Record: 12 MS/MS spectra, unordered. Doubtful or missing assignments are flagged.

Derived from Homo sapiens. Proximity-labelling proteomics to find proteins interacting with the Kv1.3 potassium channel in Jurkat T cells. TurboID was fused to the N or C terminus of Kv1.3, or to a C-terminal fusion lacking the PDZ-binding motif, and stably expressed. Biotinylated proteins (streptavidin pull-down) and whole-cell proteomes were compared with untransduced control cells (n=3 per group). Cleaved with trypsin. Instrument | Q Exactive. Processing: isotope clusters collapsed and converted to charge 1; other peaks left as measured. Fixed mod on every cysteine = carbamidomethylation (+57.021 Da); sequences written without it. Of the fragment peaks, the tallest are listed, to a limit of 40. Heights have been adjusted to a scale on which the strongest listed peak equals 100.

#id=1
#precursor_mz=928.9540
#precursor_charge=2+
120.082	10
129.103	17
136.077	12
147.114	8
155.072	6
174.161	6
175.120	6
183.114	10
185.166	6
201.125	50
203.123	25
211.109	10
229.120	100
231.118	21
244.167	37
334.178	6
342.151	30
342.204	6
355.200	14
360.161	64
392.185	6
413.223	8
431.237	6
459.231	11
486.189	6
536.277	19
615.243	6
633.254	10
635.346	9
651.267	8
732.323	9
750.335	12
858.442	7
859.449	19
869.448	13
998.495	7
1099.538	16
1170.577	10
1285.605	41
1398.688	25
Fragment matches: 147.114: y1; 244.167: y2; 536.277: y4; 635.346: y5; 869.448: y7; 998.495: y8; 1099.538: y9; 1170.577: y10; 1285.605: y11; 1398.688: y12; 229.120: b2; 360.161: b3; 459.231: b4; 129.103: y1-H2O; 355.200: y3-H2O; 211.109: b2-H2O; 342.151: b3-H2O; 201.125: a2; 431.237: a4; 203.123: internal-VM-CO; 231.118: internal-VM; 334.178: internal-SFV; 392.185: internal-VYE; 120.082: imm(F); 136.077: imm(Y)
Potential peptides:
1. EVMVLN(+0.98)ATESFVYEPK, 0.99
Modifications: deamidation on N6
Monoisotopic mass: 1855.8914 Da
Mass error: +1.1 ppm
From protein: Gamma-interferon-inducible protein 16 (IFI16, Q16666)
Protein positions: 579-594

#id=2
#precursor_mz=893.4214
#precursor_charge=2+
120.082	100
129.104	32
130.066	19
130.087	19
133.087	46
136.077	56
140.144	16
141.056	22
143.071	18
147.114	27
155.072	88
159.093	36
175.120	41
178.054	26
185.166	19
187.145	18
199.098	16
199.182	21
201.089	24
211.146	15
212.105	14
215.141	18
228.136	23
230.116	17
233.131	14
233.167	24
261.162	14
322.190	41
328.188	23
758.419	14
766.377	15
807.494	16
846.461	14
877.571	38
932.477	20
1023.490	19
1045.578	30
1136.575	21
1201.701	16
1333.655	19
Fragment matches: 175.120: y1; 322.190: y2; 766.377: y6; 1023.490: y8; 1136.575: y9; 261.162: b2; 1333.655: y11-CH4SO; 233.167: a2; 120.082: imm(F)
Potential peptides:
1. FIQNM(+15.99)IQETLDDFR, 0.65
2. anything else, 0.35

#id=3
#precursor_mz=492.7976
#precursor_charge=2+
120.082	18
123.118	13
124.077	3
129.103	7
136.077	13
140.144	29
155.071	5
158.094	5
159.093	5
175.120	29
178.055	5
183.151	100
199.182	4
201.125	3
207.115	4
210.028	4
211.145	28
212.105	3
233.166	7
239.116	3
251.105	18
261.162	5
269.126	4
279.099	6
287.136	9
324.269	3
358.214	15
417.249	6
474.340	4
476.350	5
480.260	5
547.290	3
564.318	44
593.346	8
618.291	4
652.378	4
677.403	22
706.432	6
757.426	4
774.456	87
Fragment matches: 175.120: y1; 417.249: y3; 564.318: y4; 677.403: y5; 774.456: y6; 211.145: b2; 158.094: y1-NH3; 287.136: y2-NH3; 547.290: y4-NH3; 757.426: y6-NH3; 183.151: a2; 233.166: internal-IF-CO; 261.162: internal-IF; 358.214: internal-PIF; 120.082: imm(F)
Potential peptides:
1. PIPIFIER, 0.99
Modifications: none
Monoisotopic mass: 983.5804 Da
Mass error: +0.2 ppm
From protein: Rho GTPase-activating protein 35 (ARHGAP35, Q9NRY4)
Protein positions: 1260-1267

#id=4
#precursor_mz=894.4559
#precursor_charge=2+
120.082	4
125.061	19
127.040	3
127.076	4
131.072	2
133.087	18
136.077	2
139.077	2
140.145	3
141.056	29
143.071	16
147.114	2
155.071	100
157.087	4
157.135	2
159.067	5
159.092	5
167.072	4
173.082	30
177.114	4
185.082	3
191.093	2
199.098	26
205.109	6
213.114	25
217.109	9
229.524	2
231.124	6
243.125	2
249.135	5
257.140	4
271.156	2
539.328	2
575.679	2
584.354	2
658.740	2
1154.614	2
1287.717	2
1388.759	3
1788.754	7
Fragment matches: 1287.717: y11; 1388.759: y12; 159.092: imm(W)
Potential peptides:
1. DPWTDNCLLLVIATR via the M+1 peak, 0.60
2. anything else, 0.40

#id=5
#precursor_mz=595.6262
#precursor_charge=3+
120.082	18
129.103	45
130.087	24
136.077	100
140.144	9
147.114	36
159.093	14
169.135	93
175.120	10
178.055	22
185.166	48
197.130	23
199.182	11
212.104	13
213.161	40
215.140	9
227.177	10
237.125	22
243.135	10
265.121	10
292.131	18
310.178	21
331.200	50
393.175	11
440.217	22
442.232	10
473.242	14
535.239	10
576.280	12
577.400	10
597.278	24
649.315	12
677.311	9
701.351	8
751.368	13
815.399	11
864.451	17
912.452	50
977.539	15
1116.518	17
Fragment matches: 147.114: y1; 310.178: y2; 473.242: y3; 237.125: y3(2+); 701.351: y5; 815.399: y6; 912.452: y7; 197.130: b2; 129.103: y1-H2O; 130.087: y1-NH3; 169.135: a2; 212.104: internal-PN; 265.121: internal-TY; 292.131: internal-YQ; 440.217: internal-PNLD; 120.082: imm(F); 136.077: imm(Y)
Potential peptides:
1. PVTYQFHPNLDYYK, 0.99
Modifications: none
Monoisotopic mass: 1783.8570 Da
Mass error: -0.1 ppm
From protein: TBC1 domain family member 5 (TBC1D5, Q92609)
Protein positions: 420-433

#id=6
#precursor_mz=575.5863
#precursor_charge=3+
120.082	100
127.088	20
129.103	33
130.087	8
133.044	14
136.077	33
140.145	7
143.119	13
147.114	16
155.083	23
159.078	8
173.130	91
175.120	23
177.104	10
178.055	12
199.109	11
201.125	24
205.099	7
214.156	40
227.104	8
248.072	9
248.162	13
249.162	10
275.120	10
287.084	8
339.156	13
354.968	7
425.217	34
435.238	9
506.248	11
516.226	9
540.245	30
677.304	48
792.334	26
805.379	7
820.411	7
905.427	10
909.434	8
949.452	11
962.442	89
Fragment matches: 175.120: y1; 425.217: y3; 540.245: y4; 677.304: y5; 339.156: y5(2+); 792.334: y6; 905.427: y7; 962.442: y8; 205.099: b2; 177.104: a2; 127.088: internal-GP-CO; 155.083: internal-GP; 248.072: internal-SC; 120.082: imm(F); 133.044: imm(C(cam)); 136.077: imm(Y)
Potential peptides:
1. FGPGSCRGLDHDYSR via the M+1 peak, 0.90
Modifications: only the fixed ones
Monoisotopic mass: 1722.7533 Da

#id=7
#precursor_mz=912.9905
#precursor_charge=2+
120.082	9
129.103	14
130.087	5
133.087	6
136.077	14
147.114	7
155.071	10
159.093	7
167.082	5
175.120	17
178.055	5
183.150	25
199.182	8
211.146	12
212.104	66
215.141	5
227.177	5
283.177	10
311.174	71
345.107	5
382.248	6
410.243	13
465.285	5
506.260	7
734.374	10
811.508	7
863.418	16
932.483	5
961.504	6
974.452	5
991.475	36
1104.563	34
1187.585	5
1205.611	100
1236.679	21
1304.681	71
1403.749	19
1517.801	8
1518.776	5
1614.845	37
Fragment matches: 147.114: y1; 1517.801: y15; 1614.845: y16; 211.146: b2; 961.504: b10; 129.103: y1-H2O; 130.087: y1-NH3; 183.150: a2; 506.260: internal-PPVDP; 120.082: imm(F)
Potential peptides:
1. LPPGTSPPVDPFTTLASK, 0.70
2. anything else, 0.30

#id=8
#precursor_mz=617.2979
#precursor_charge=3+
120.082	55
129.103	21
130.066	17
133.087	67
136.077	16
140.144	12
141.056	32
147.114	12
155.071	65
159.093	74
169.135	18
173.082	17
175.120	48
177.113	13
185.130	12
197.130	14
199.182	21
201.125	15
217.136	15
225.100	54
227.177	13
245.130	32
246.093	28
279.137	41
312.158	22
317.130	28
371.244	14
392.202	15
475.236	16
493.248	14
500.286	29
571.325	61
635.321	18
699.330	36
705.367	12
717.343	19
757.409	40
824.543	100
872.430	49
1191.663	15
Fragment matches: 175.120: y1; 635.321: y5; 225.100: b2; 717.343: b6; 500.286: y4-CH4SO; 872.430: y14-H2O(2+); 699.330: b6-H2O; 312.158: internal-PVD; 493.248: internal-PFFT; 120.082: imm(F); 159.093: imm(W)
Potential peptides:
1. SHPFFTPVDWAELM(+15.99)R via the M+1 peak, 0.50
2. anything else, 0.50

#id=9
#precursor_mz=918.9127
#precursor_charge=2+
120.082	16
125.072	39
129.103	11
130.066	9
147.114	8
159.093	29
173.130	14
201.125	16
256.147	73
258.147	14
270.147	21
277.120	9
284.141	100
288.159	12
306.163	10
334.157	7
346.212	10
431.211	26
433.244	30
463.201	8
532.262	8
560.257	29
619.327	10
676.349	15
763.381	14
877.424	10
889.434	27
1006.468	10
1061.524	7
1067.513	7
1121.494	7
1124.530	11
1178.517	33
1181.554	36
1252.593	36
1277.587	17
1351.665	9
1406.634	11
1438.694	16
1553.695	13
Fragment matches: 147.114: y1; 346.212: y3; 433.244: y4; 619.327: y5; 676.349: y6; 763.381: y7; 877.424: y8; 1006.468: y9; 1121.494: y10; 1178.517: y11; 1277.587: y12; 1406.634: y13; 1553.695: y14; 284.141: b2; 431.211: b3; 560.257: b4; 129.103: y1-H2O; 258.147: y2-NH3; 256.147: a2; 532.262: a4; 277.120: internal-FE; 306.163: internal-WF-CO; 334.157: internal-WF; 463.201: internal-WFE; 120.082: imm(F); 159.093: imm(W)
Potential peptides:
1. PWFEVGDENSGWSAQK, 0.99
Modifications: none
Monoisotopic mass: 1835.8115 Da
Mass error: -0.3 ppm
From protein: General vesicular transport factor p115 (USO1, O60763)
Protein positions: 261-276

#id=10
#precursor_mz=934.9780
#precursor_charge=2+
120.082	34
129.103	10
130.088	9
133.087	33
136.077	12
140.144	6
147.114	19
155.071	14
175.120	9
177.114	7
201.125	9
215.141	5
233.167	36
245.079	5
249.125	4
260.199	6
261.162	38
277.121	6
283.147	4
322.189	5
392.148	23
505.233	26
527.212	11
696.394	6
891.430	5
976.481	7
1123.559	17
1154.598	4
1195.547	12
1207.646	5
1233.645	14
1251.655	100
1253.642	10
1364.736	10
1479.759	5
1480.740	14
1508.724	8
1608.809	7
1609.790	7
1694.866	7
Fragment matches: 147.114: y1; 260.199: y2; 696.394: y6; 1154.598: y10; 1251.655: y11; 1364.736: y12; 1479.759: y13; 1608.809: y14; 261.162: b2; 505.233: b4; 1508.724: b13; 129.103: y1-H2O; 130.088: y1-NH3; 1233.645: y11-H2O; 233.167: a2; 215.141: internal-TL; 245.079: internal-ED; 249.125: internal-FE-CO; 277.121: internal-FE; 392.148: internal-FED; 120.082: imm(F)
Potential peptides:
1. IFEDIPTLEDLAETLK with a sodium ion in place of a proton (+21.982 Da); the site is not settled, 0.90
From protein: Gamma-interferon-inducible protein 16 (IFI16, Q16666)
Protein positions: 68-83

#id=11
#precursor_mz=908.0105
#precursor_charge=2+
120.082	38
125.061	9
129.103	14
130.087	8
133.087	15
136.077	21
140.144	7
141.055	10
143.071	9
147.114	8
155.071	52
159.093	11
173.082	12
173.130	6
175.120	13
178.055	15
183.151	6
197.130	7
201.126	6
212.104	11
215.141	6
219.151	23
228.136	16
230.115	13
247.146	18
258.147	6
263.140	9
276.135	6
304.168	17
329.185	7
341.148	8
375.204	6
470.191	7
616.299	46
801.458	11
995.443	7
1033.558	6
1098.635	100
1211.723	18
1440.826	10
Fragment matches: 175.120: y1; 801.458: y8; 1098.635: y11; 1211.723: y12; 1440.826: y14; 247.146: b2; 375.204: b3; 219.151: a2; 258.147: internal-SLG; 329.185: internal-LQS; 120.082: imm(F)
Potential peptides:
1. VFQTQLPSLGAGLLQSR, 0.90
Modifications: none
Monoisotopic mass: 1814.0050 Da
Mass error: +0.8 ppm
From protein: Protein transport protein Sec24B (SEC24B, O95487)
Protein positions: 810-826
Termini: one end was not made by the enzyme

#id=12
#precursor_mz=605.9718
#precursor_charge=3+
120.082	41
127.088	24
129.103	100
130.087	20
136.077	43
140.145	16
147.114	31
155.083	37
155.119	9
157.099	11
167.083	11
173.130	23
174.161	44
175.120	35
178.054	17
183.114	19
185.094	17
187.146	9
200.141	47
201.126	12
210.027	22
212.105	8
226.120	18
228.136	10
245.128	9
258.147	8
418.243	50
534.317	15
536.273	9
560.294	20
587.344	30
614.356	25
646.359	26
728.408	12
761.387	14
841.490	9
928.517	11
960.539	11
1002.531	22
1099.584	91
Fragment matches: 175.120: y1; 418.243: y4; 646.359: y6; 761.387: y7; 1002.531: y10; 1099.584: y11; 155.083: b2; 245.128: y2-NH3; 127.088: a2; 212.105: internal-GPG; 226.120: internal-PGA
Potential peptides:
1. PGPGSPSHPGALDLDGVSR, 0.90
Modifications: none
Monoisotopic mass: 1814.8911 Da
Mass error: +1.3 ppm
From protein: SH3 and PX domain-containing protein 2B (SH3PXD2B, A1X283)
Protein positions: 287-305